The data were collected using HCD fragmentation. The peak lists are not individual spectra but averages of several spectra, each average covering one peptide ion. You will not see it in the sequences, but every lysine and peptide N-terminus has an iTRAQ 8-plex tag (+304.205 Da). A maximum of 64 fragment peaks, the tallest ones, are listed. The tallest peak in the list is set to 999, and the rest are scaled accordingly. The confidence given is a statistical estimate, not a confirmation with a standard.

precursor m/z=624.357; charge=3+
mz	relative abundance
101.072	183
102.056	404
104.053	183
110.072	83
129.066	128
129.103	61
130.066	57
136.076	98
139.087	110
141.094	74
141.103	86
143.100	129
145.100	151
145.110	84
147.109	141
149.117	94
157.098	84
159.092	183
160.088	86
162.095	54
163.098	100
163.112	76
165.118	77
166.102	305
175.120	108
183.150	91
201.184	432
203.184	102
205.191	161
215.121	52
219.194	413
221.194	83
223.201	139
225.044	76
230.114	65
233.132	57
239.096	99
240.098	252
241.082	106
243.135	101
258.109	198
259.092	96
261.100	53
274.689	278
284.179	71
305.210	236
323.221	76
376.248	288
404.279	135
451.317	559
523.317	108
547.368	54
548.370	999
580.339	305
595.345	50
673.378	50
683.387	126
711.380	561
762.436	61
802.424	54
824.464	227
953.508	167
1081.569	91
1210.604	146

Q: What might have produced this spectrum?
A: AFGMIEQEIPK
Probability: 99%

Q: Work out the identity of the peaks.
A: 451.317 [y1], 548.370 [y2], 274.689 [y2^2], 376.248 [b1], 523.317 [b2], 580.339 [b3], 711.380 [b4], 824.464 [b5], 953.508 [b6], 1081.569 [b7], 1210.604 [b8], 683.387 [a4], 101.072 [imm. Q], 102.056 [imm. E], 104.053 [imm. M], 305.210 [tag ion]

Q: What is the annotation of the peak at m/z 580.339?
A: You are looking at b3 at m/z 580.339, which corresponds to the first 3 residues (AFG), charge 1+.

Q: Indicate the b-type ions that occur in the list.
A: b1, b2, b3, b4, b5, b6, b7 and b8.